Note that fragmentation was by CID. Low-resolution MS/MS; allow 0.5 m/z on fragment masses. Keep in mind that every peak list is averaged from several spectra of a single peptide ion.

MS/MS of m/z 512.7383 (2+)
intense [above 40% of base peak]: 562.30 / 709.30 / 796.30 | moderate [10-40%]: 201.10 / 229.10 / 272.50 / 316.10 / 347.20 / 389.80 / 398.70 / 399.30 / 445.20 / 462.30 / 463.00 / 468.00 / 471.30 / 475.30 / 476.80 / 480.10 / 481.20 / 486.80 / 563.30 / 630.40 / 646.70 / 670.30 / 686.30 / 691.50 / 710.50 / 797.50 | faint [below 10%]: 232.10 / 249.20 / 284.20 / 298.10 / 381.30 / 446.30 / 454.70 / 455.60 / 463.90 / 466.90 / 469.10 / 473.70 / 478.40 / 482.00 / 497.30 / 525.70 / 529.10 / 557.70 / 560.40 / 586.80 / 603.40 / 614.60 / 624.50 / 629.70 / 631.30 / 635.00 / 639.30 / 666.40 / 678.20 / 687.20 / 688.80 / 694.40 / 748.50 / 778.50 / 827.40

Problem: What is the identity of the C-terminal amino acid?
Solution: R, arginine.

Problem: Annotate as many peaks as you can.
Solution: 201.10 (a2); 229.10 (b2); 232.10 (y2); 298.10 (b3-H2O); 316.10 (b3); 347.20 (y3); 389.80 (y7-H2O(2+)); 398.70 (y7(2+)); 445.20 (b4-H2O); 446.30 (b4-H2O M+1); 475.30 (y4); 562.30 (y5); 563.30 (y5 M+1); 678.20 (b6); 709.30 (y6); 796.30 (y7)

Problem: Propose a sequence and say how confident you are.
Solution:
  DLSFSQDGR (prob. 0.99)

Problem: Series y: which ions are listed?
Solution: y2, y3, y4, y5, y6 and y7.